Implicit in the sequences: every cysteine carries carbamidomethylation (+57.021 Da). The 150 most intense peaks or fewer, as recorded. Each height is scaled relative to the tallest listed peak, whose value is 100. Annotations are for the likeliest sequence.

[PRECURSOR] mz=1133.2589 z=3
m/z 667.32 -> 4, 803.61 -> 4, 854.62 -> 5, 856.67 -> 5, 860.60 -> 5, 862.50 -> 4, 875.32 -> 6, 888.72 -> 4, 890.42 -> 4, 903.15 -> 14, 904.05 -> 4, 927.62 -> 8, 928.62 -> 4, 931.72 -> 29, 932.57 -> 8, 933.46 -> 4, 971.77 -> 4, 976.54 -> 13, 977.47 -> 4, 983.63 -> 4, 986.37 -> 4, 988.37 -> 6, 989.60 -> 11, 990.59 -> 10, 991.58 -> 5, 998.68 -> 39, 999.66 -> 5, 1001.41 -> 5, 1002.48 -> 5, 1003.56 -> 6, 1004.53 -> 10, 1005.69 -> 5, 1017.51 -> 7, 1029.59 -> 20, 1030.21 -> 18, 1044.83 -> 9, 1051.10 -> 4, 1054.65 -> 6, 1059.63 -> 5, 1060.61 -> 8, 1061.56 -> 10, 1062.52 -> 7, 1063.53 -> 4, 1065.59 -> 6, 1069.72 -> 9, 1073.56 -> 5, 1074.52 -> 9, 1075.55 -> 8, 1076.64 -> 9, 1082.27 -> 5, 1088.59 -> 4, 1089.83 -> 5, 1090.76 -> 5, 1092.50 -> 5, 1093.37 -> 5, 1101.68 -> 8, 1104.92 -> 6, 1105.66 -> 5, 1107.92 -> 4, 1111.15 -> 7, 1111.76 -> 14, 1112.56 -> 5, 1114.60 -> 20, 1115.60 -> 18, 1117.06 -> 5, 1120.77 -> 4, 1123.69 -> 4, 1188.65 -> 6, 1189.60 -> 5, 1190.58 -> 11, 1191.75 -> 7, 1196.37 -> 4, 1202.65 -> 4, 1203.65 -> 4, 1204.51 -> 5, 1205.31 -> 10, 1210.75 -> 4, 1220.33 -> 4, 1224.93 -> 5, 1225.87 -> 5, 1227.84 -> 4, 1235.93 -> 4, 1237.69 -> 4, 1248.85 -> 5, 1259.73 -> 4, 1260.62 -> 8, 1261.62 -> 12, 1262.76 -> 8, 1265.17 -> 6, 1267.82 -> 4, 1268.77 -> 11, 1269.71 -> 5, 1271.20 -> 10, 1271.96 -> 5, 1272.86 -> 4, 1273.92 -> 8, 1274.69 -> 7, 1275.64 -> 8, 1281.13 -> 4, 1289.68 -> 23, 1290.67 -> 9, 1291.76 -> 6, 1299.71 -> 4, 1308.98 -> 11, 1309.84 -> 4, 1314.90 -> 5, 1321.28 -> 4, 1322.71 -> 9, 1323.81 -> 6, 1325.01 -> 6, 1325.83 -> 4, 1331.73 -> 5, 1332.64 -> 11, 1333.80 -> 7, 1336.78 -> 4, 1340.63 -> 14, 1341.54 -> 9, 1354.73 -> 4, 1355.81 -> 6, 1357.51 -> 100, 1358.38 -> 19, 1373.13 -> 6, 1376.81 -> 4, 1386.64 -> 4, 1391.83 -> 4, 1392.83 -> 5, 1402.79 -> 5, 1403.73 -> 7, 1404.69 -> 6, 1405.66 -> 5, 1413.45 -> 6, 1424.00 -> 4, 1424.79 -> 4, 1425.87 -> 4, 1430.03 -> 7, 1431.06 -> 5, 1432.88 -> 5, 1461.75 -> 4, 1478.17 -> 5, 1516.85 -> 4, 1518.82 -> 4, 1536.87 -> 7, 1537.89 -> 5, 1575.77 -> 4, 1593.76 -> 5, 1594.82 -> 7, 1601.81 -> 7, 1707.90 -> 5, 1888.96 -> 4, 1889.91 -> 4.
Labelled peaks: 856.67 -> y9+, 903.15 -> y20++, 927.62 -> y10+, 928.62 -> y10+ iso1, 931.72 -> y21++, 976.54 -> b9+, 977.47 -> b9+ iso1, 998.68 -> y11+, 999.66 -> y11+ iso1, 1029.59 -> y23++, 1069.72 -> y12+, 1114.60 -> y25++, 1268.77 -> y14+, 1308.98 -> y29++, 1322.71 -> b13-H2O+, 1323.81 -> b13-H2O+ iso1, 1340.63 -> b13+, 1341.54 -> b13+ iso1, 1355.81 -> y15+, 1357.51 -> y30++, 1536.87 -> b15+, 1537.89 -> b15+ iso1, 1707.90 -> y19+
Best candidate: EGQQNQPPPGHVAPVGPPPSASQAAAAAVAALNLGK
Assignment confidence: probable
Mods: none
Molecular formula: C148H237N45O47
Calculated monoisotopic mass: 3396.7538 Da
Precursor mass error: +0.3 ppm
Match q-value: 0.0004
Order not shown by the fragments: E1-Q6, G10-H11, V12-A13, P14-V15, P18-A21, Q23-A24, A28-K36

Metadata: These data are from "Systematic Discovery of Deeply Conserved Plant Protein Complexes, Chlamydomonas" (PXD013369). Organism of origin: Chlamydomonas reinhardtii. Sample conditions: run type: fraction series; material: whole cells; fraction: 50. Protein cleavage by trypsin. The method of fragmentation was CID. Fragment m/z values are accurate only to about 0.5.